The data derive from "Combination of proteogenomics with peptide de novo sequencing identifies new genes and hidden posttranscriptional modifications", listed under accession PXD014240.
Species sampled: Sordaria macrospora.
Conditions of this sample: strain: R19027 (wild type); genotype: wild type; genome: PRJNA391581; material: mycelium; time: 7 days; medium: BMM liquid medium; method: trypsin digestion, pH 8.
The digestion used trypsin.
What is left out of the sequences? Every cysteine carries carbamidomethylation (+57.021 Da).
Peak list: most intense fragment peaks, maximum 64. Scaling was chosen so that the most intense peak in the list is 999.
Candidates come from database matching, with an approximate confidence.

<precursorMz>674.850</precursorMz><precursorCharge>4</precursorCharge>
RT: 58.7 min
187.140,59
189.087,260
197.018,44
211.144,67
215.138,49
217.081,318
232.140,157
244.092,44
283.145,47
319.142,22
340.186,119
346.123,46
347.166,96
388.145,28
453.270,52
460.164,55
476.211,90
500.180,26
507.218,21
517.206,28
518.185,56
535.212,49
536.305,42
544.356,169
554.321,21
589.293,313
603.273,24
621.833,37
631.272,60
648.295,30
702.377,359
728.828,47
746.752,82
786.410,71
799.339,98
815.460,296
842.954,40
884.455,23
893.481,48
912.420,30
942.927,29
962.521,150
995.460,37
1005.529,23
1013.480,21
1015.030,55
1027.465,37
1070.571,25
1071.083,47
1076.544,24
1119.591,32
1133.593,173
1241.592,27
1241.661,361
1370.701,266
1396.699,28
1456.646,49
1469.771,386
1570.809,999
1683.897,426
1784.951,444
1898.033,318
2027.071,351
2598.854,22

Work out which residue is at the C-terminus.
R = arginine.

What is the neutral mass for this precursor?
The m/z less the proton mass (1.00728), all multiplied by 4, is 2695.371 Da.

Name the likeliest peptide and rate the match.
SEENPLELTITVEPERAEDLQKR, 0.99

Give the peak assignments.
189.087 a2; 211.144 internal PL; 215.138 internal LT; 217.081 b2; 244.092 internal EN; 340.186 internal PLE; 346.123 b3; 453.270 internal PLEL; 460.164 b4; 544.356 y4; 554.321 internal PLELT; 799.339 b7; 884.455 y15-NH3++; 912.420 b8; 995.460 b9-H2O; 1005.529 y17-NH3++; 1013.480 b9; 1070.571 y18++; 1241.661 y10; 1370.701 y11; 1469.771 y12; 1570.809 y13; 1683.897 y14; 1784.951 y15; 1898.033 y16; 2027.071 y17